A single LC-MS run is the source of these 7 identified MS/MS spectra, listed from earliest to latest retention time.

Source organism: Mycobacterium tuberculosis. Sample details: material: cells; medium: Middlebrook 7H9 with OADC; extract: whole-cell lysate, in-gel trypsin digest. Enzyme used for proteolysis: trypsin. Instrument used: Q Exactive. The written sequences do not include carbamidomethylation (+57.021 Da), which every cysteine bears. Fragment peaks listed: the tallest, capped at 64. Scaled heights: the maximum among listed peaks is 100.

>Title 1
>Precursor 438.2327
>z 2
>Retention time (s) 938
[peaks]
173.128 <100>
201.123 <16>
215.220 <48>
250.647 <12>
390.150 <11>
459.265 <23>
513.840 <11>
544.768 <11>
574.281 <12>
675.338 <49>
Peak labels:
ion	m/z
a2	173.128
y6	675.338
y4	459.265
b2	201.123
Best hit: TVTDQVGR
How sure: highly likely
Cleavages seen: 2 of 7; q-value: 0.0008; Stretches of unproven order: T1-V2, T3-D4, Q5-R8

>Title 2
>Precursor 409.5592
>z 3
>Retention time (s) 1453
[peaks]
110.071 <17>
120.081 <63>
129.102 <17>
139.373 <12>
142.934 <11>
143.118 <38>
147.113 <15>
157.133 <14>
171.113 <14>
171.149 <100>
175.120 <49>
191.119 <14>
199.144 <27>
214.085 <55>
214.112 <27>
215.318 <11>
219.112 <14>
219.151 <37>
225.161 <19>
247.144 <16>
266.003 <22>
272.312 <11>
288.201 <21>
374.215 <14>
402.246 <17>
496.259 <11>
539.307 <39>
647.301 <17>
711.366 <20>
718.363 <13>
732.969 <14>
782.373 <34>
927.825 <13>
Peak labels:
ion	m/z
a2	171.149
imm(F)	120.081
y1	175.120
y5	539.307
int. VA-CO	143.118
int. VF-CO	219.151
b2	199.144
y7	711.366
imm(H)	110.071
y4	402.246
int. VF	247.144
int. FA-CO	191.119
int. VA	171.113
int. FA	219.112
Best hit: VVVFAGDHGVAR
How sure: highly likely
Cleavages seen: 5 of 11; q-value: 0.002; Stretches of unproven order: V3-A5, G6-D7, G9-A11

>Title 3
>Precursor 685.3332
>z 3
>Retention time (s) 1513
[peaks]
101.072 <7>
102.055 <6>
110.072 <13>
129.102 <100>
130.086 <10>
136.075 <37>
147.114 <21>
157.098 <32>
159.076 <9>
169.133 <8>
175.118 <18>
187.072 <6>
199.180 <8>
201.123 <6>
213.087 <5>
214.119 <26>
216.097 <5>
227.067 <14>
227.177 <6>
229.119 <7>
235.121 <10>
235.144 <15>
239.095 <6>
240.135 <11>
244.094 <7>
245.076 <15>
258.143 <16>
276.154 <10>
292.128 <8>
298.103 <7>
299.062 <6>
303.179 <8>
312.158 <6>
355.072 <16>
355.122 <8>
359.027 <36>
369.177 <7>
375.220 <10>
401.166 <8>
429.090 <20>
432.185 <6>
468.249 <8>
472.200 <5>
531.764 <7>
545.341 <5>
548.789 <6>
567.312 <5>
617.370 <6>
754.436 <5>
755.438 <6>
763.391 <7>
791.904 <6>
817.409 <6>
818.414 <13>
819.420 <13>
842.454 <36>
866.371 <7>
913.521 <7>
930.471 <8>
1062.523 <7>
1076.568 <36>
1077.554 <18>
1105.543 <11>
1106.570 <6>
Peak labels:
ion	m/z
a2	129.102
imm(Y)	136.075
y8	842.454
y10	1076.568
b2	157.098
y1	147.114
a3	258.143
int. ED	245.076
int. ED-H2O	227.067
imm(H)	110.072
y16-H2O 2+	818.414
y2	276.154
y3	375.220
y1-NH3	130.086
int. GT	159.076
int. YQ	292.128
b4	401.166
int. DAG	244.094
int. VE	229.119
int. PAEA	369.177
imm(Q)	101.072
y14 2+	763.391
int. DA	187.072
int. VE-CO	201.123
y15 2+	791.904
imm(E)	102.055
int. PAEAVV	567.312
b5	472.200
int. GGT	216.097
Best hit: GVEDAGGTYQPHPAEAVVEK
How sure: highly likely
Cleavages seen: 9 of 19; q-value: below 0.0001; Stretches of unproven order: G1-V2, E3-D4, G7-Q10, P11-H12, P13-V17

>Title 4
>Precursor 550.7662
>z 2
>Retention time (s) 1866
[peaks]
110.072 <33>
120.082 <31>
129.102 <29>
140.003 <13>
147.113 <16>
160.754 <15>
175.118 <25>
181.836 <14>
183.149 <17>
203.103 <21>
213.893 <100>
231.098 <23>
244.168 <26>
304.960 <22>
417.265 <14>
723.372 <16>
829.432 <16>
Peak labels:
ion	m/z
imm(F)	120.082
y1-H2O	129.102
y2	244.168
b2	231.098
a2	203.103
y7	723.372
y1	147.113
Best hit: TEFSSFSAPK
How sure: highly likely
Cleavages seen: 4 of 9; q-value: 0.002; Stretches of unproven order: T1-E2, S4-A8

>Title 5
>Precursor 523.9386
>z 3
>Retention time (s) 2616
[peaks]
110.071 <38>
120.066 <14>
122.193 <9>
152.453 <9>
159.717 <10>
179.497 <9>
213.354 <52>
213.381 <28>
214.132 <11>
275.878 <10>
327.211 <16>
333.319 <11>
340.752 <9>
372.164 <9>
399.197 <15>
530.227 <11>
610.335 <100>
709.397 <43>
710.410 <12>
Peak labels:
ion	m/z
b6	610.335
b7	709.397
imm(H)	110.071
b3	327.211
y4	399.197
y1	120.066
b2	214.132
int. AYH	372.164
Best hit: GRIPADVIDAYHAAT
How sure: highly likely
Cleavages seen: 6 of 14; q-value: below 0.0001; Stretches of unproven order: G1-R2, P4-D6, I8-Y11, H12-A14

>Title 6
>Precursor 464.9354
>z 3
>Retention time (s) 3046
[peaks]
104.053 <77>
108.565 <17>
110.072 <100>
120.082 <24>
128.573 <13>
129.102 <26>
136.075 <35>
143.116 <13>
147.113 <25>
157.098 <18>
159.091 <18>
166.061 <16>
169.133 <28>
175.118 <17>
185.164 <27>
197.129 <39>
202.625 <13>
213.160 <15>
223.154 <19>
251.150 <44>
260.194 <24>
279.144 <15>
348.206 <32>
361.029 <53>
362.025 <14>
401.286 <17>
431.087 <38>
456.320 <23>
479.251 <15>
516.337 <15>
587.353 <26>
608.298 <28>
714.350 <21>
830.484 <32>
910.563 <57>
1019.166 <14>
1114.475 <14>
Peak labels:
ion	m/z
imm(H)	110.072
imm(M)	104.053
b2	251.150
b5	608.298
y1-H2O	129.102
y5	587.353
y1	147.113
y2	260.194
y4	456.320
a2	223.154
Best hit: IHLDEVVMPVLK
How sure: almost certain
Cleavages seen: 6 of 11; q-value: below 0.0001; Stretches of unproven order: I1-H2, L3-E5, P9-V10

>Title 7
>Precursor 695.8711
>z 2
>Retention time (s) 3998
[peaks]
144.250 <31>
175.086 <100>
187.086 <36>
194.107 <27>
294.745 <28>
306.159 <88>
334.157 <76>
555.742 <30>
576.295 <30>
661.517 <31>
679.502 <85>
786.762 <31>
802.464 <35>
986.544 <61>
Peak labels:
ion	m/z
a2	306.159
b2	334.157
y9	986.544
y5	576.295
Best hit: FWAPLSLTAEQK
How sure: highly likely
Cleavages seen: 3 of 11; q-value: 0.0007; Stretches of unproven order: F1-W2, P4-L7, T8-K12